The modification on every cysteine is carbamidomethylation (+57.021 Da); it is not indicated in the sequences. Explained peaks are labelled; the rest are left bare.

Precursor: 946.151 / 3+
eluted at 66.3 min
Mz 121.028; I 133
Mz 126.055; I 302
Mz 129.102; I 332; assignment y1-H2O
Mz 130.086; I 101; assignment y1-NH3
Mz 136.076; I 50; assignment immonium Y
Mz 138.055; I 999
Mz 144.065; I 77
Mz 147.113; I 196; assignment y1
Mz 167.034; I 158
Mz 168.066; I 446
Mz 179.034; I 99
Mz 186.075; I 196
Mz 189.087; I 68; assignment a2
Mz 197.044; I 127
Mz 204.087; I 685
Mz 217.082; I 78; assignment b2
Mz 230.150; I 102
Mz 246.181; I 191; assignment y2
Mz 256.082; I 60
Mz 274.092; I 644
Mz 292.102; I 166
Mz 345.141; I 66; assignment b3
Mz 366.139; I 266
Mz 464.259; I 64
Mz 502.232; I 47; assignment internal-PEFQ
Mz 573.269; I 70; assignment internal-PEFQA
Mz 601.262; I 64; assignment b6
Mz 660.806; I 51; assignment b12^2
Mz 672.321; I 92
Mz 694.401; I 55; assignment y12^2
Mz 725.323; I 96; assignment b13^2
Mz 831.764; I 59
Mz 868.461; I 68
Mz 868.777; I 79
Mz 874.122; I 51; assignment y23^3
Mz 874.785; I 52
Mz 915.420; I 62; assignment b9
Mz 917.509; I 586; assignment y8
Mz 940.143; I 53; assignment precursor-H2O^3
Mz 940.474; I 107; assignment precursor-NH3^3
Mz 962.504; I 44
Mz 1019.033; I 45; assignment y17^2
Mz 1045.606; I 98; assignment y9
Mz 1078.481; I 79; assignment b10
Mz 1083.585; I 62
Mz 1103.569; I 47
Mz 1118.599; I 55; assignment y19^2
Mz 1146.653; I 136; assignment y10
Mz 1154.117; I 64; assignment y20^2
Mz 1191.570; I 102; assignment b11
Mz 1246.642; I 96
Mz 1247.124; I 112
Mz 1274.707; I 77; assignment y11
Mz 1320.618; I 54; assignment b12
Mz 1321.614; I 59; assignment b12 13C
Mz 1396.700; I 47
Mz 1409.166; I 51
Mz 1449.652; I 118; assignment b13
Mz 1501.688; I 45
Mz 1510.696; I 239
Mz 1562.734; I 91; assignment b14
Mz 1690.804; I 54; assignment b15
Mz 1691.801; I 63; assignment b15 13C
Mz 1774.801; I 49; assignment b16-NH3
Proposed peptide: SEQGQAAKDYIEELQTKPEFQAVVK
Match confidence: 0.99
Modifications: none
Elemental formula: C125H198N32O43
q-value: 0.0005
Species: Dicentrarchus labrax
Observed mass: 2835.431 Da
Cleavage: one end was not made by the enzyme

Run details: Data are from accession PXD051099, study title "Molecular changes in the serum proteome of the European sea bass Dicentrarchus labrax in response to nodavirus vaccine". The sample comes from Dicentrarchus labrax. Recorded for this sample: material: blood serum. Cleavage enzyme: trypsin. Analysis was carried out on Orbitrap Exploris 480.